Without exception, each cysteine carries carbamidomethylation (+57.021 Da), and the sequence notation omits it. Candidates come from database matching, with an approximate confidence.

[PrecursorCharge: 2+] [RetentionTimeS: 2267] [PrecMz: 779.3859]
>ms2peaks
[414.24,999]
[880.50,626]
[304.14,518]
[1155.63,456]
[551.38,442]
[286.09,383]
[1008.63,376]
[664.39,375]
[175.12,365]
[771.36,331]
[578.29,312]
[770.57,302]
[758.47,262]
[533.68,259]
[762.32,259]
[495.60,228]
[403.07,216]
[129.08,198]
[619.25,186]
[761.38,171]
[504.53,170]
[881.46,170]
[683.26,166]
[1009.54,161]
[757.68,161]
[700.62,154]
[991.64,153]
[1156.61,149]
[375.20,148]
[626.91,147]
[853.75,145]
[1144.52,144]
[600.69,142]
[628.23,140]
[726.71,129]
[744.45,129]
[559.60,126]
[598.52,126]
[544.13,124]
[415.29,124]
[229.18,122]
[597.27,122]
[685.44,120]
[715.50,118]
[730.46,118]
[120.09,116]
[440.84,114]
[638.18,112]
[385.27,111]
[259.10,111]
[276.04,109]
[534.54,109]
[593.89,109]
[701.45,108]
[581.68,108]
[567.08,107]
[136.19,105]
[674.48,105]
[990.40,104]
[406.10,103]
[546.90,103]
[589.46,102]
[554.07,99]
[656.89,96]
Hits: {"SSEVFQTDIHPAAR": "99%"}
Modified residues: none | Elemental formula: C67H104N20O23 | Precursor error: -0.7 ppm | Explained intensity: 59% | Cleavages seen: 7 of 13 | Measured neutral mass: 1556.757 Da | Order not shown by the fragments: S1-E3, T7-D8, P11-R14
Fragment matches: imm F 120.09 | y1 or b2 175.12 | y2-NH3 229.18 | b3-H2O 286.09 | b3 304.14 | a4 375.20 | b4-H2O 385.27 | b4 403.07 | y4 414.24 | y4 13C 415.29 | y8++ 440.84 | y5 551.38 | y10++ 578.29 | y6 664.39 | b7-H2O 761.38 | b7-NH3 762.32 | parent-H2O++ 770.57 | parent-NH3++ 771.36 | y8 880.50 | y8 13C 881.46 | y9 1008.63 | y9 13C 1009.54 | b10 1144.52 | y10 1155.63 | y10 13C 1156.61

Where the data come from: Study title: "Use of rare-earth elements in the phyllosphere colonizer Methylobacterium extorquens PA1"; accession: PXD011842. The biological material was derived from Methylorubrum extorquens PA1. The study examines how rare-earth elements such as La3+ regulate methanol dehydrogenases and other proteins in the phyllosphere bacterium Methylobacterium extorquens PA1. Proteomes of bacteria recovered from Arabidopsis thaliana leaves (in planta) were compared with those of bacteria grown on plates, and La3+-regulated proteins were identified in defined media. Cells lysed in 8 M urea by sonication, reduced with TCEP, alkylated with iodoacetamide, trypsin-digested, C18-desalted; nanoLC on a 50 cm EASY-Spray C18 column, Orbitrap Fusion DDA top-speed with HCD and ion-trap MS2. The proteins underwent trypsin digestion. Fragmentation: HCD; instrument: Orbitrap Fusion. Expect fragment mass errors of up to 0.5 m/z.